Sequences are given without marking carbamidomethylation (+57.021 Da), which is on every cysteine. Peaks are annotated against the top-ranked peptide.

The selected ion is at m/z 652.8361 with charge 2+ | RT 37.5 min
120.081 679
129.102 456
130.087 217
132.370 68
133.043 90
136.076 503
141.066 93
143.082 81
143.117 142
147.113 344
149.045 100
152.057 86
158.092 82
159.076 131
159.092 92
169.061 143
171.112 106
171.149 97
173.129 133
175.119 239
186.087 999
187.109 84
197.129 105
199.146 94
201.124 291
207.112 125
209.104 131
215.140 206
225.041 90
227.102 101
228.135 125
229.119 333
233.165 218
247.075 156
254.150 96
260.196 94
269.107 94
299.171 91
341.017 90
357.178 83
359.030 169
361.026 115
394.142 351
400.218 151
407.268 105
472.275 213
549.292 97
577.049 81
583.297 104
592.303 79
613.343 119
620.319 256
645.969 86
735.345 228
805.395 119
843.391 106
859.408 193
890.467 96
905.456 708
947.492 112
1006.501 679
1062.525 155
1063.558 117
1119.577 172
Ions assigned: 175.119: y1 +R; 620.319: y5; 735.345: y6 +D; 905.456: y8 +GL; 1006.501: y9 +T; 1119.577: y10 +I; 186.087: b2 +AN; 299.171: b3 +I; 400.218: b4 +T; 169.061: b2-NH3; 158.092: a2; 357.178: internal GLDA; 133.043: imm C(cam)
Peptide matches: {"ANITGLDACITR": "firm"}
Formula: C53H93N17O19S; Error: +1.7 ppm; Explained intensity: 32%; Stretches of unproven order: A1-N2, G5-L6, A8-T11

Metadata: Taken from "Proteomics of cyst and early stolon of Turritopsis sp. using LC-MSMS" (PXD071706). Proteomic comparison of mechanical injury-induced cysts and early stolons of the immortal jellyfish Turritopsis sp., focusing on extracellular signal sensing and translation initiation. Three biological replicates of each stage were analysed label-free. Conditions of this sample: organism: Turritopsis sp; material: early stolon; treatment: mechanical injury. Digestion was done with trypsin. Instrument: LTQ Orbitrap, HCD.